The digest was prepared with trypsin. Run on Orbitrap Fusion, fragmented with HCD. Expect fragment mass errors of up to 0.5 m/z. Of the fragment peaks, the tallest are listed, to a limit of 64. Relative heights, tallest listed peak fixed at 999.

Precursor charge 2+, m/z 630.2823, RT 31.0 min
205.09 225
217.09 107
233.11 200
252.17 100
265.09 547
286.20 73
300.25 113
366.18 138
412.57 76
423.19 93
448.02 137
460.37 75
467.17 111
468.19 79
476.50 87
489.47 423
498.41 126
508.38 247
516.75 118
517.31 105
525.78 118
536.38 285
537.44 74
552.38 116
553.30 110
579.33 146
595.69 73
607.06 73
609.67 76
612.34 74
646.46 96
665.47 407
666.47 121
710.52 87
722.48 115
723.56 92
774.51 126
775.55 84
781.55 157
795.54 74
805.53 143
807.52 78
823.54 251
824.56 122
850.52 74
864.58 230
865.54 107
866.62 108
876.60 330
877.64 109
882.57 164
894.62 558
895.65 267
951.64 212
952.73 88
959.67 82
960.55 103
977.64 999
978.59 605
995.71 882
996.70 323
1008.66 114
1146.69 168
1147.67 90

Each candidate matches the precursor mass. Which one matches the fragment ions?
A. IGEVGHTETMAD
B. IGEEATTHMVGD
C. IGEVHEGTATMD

Option C: IGEVHEGTATMD. Matched b and y fragment ions: 6 for A, 3 for B and 15 for C.

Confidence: almost certain, 99%
Assigned peaks: 265.09 (y2 +MD), 366.18 (y3 +T), 960.55 (y9), 1146.69 (y11 +GE), 300.25 (b3 +IGE), 536.38 (b5 +VH), 665.47 (b6 +E), 722.48 (b7 +G), 823.54 (b8 +T), 412.57 (b8++), 894.62 (b9 +A), 448.02 (b9++), 995.71 (b10 +T), 805.53 (b8-H2O), 876.60 (b9-H2O), 977.64 (b10-H2O), 508.38 (a5), 795.54 (a8), 537.44 (b5 iso1), 666.47 (b6 iso1), 824.56 (b8 iso1), 877.64 (b9-H2O iso1), 895.65 (b9 iso1), 978.59 (b10-H2O iso1), 996.70 (b10 iso1), 1147.67 (y11 iso1)